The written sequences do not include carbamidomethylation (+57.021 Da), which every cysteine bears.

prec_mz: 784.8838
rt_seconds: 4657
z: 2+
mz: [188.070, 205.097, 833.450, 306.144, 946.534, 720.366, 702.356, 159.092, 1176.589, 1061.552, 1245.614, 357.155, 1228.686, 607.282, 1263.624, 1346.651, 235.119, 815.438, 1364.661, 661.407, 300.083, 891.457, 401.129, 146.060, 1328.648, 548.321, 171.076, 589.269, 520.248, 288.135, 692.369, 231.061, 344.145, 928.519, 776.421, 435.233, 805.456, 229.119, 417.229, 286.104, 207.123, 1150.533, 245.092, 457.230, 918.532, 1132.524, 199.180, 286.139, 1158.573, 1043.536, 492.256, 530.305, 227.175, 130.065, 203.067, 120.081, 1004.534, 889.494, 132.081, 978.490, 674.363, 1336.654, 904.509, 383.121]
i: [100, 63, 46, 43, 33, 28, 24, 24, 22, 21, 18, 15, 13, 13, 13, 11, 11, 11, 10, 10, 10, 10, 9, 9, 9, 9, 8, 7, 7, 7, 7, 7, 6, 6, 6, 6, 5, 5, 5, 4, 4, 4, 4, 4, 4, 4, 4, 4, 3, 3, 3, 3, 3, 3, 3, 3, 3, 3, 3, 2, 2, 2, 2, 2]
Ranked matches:
- GDLPHSILLDDSTW (secure)
Elemental formula: C70H105N17O24
Calculated monoisotopic mass: 1567.7518 Da
Protein: Nuclear movement protein nudC (SMACR_05775, A0A8S8ZL94)
Protein positions: 77-90
Stretches of unproven order: G1-L3, P4-H5
Marked peaks: 159.092 [immonium W], 199.180 [IL-28 internal], 203.067 [DS internal], 205.097 [y1], 207.123 [PH-28 internal], 227.175 [IL internal], 229.119 [DL internal], 231.061 [DD internal], 235.119 [PH internal], 286.139 [b3], 288.135 [y2-18], 306.144 [y2], 344.145 [LDD internal], 417.229 [b8^2], 435.233 [LPHS internal], 457.230 [LLDD internal], 492.256 [a5], 520.248 [b5], 548.321 [PHSIL internal], 589.269 [b6-18], 607.282 [b6], 692.369 [a7], 702.356 [b7-18], 720.366 [b7], 805.456 [a8], 815.438 [b8-18], 833.450 [b8], 928.519 [b9-18], 946.534 [b9], 1061.552 [b10], 1158.573 [b11-18], 1176.589 [b11], 1245.614 [b12-18], 1263.624 [b12], 1346.651 [b13-18], 1364.661 [b13]

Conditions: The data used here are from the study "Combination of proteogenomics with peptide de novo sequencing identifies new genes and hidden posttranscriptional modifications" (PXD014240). The sample comes from Sordaria macrospora. Experimental condition: strain: R19027 (wild type); genotype: wild type; genome: PRJNA391581; material: mycelium; time: 7 days; medium: BMM liquid medium; method: trypsin digestion, pH 8. The protein sample was treated with trypsin for digestion.